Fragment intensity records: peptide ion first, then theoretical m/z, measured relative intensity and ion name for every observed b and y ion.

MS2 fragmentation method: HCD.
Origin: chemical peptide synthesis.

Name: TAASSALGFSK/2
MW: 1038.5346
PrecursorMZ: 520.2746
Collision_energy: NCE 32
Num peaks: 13
147.113 22 y(1)
173.092 100 b(2)
234.145 24 y(2)
244.129 18 b(3)
355.198 12 y(7)^2+
381.213 16 y(3)
438.235 41 y(4)
551.319 25 y(5)
622.356 20 y(6)
709.388 42 y(7)
796.420 59 y(8)
867.457 94 y(9)
938.494 10 y(10)

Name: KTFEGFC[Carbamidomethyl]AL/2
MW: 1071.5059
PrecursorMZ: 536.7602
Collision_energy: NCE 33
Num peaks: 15
132.102 100 y(1)
203.139 55 y(2)
230.150 6 b(2)
282.145 1 b(5)^2+
355.679 5 b(6)^2+
363.170 18 y(3)
377.218 6 b(3)
435.694 2 b(7)^2+
506.261 19 b(4)
510.238 1 y(4)
563.282 45 b(5)
710.351 66 b(6)
843.371 3 y(7)
870.381 38 b(7)
941.419 34 b(8)

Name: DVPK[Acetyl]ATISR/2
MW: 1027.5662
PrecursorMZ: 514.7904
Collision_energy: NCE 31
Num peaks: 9
175.119 1 y(1)
215.103 3 b(2)
262.151 1 y(2)
359.216 1 y(6)^2+
407.743 100 y(7)^2+
476.283 3 y(4)
547.320 15 y(5)
717.425 7 y(6)
814.478 30 y(7)

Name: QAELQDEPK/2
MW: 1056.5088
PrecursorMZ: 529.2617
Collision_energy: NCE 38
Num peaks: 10
147.113 18 y(1)
200.103 7 b(2)
244.166 100 y(2)
329.146 5 b(3)
373.208 6 y(3)
488.235 21 y(4)
616.294 21 y(5)
729.378 23 y(6)
858.420 14 y(7)
929.457 8 y(8)